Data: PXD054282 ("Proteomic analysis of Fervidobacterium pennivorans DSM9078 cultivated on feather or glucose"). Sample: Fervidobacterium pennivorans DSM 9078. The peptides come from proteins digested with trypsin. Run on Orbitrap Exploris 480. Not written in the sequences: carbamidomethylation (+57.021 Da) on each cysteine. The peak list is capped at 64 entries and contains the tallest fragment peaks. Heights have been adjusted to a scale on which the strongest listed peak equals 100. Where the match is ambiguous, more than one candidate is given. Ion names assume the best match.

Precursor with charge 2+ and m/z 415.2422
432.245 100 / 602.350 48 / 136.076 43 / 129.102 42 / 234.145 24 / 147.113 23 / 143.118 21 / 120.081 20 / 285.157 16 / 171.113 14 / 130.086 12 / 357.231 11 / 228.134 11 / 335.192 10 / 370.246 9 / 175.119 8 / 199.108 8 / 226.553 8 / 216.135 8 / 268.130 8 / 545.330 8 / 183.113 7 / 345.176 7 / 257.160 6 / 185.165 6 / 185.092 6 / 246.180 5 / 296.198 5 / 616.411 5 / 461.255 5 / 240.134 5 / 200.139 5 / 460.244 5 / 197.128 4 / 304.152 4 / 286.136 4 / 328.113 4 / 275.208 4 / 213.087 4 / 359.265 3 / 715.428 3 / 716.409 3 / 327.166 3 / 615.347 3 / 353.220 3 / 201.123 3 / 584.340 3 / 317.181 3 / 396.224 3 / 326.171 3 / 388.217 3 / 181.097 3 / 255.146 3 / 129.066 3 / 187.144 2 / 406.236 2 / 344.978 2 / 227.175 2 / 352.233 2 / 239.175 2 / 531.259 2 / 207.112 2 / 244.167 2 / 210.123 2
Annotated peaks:
y(1)	147.113
y(2)	234.145
y(3)	335.192
y(4)	432.245
y(5)	545.330
y(6)	602.350
y(7)	715.428
b(3)	228.134
b(4)	285.157
y(1)-H2O	129.102
y(1)-NH3	130.086
y(2)-H2O	216.135
y(3)-H2O	317.181
y(6)-H2O	584.340
b(3)-H2O	210.123
a(3)	200.139
a(4)	257.160
precursor-H2O²⁺	406.236
int. GL-CO	143.118
int. GL	171.113
int. PT-H2O	181.097
int. PT	199.108
Top hit: GGLGIPTSK
Probability correct: 0.99
PTMs: none; Backbone bonds with an ion: 7 of 8; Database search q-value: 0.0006; Protein: ABC-type dipeptide transport system, periplasmic component (Ferpe_0409, H9UAK6); Position in protein: 586-594; Observed mass: 828.470 Da